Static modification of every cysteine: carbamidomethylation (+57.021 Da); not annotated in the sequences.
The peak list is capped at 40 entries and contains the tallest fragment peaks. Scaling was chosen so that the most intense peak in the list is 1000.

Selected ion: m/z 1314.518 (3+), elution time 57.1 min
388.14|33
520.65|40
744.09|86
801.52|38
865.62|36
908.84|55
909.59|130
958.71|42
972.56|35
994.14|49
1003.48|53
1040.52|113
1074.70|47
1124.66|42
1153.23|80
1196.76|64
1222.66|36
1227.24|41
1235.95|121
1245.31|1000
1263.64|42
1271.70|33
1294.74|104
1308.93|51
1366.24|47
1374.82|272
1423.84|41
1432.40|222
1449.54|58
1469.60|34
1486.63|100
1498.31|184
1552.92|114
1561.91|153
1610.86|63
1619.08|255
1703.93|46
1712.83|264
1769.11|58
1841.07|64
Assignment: CTGSLWDQMDCVPSGTCAVSQDCGNDFRCEESGR
Probability: 99%
Alternative assignments: n/a
Mods: only the fixed ones; Calculated monoisotopic mass: 3940.5274 Da; Matched intensity: 73%; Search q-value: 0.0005; Protein: Complement component C8 alpha chain (C8A, A0A6J0TES6)
Fragment assignments: y8 at 1040.52; y8++ at 520.65; y12 at 1486.63; y13++ at 801.52; y14++ at 865.62; y15++ at 908.84; y16++ at 958.71; y17++ at 994.14; y19++ at 1124.66; y20++ at 1153.23; y21++ at 1196.76; y22++ at 1245.31; y23++ at 1294.74; y24++ at 1374.82; y25++ at 1432.40; y27++ at 1561.91; y28++ at 1619.08; y30++ at 1769.11; y32++ at 1841.07; y12-NH3 at 1469.60; y22-H2O++ at 1235.95; b4-H2O at 388.14; y12++ or y19-H2O+++ at 744.09; y27-H2O++ or y27-NH3++ at 1552.92

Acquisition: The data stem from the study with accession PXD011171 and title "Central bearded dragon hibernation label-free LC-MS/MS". Species sampled: Pogona vitticeps. Peptides were produced with trypsin as the protease. Acquired on Orbitrap Fusion Lumos. Fragments were measured at unit resolution, so match them within 0.5 m/z.